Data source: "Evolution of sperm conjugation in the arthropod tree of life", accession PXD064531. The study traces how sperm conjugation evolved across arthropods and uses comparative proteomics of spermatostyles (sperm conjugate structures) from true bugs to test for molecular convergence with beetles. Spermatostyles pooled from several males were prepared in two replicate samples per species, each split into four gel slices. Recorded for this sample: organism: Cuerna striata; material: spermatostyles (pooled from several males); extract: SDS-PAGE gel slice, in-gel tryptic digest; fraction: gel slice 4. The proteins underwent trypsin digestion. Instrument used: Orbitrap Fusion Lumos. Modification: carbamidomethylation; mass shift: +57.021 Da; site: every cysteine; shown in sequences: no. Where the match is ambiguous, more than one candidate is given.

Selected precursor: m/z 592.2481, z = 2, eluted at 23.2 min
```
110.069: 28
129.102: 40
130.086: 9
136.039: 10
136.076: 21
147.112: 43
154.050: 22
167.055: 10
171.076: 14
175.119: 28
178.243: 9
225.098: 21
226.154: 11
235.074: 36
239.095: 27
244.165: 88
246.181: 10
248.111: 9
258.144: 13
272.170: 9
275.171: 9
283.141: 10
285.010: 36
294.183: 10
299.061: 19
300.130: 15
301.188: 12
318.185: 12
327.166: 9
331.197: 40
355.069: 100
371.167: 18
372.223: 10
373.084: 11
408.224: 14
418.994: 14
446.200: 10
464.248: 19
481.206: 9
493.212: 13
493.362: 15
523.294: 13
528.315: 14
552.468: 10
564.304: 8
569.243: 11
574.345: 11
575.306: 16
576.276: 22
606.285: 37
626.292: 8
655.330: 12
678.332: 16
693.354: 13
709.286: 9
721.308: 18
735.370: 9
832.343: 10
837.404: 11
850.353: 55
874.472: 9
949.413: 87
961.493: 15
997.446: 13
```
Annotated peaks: 171.08 = b2-64, 175.12 = y1, 235.07 = b2, 606.29 = y5, 721.31 = y6, 832.34 = y7-18, 850.35 = y7, 949.41 = y8
Sequences that fit:
- SM(+15.99)VEDTSNER - 99%
PTMs: oxidation on M2
Molecular formula: C44H74N14O22S
Monoisotopic mass: 1182.4823 Da
Precursor mass error: -0.5 ppm
Explained intensity: 22%
Backbone bonds with an ion: 5 of 9
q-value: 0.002
Source protein: Peptidase S1 domain-containing protein (g.13647, A0A1B6EV87)
Location: 26-35
Neutral mass: 1182.482 Da
Specificity: one end was not made by the enzyme
Residues whose order the peaks leave open: S1-M2, T6-E9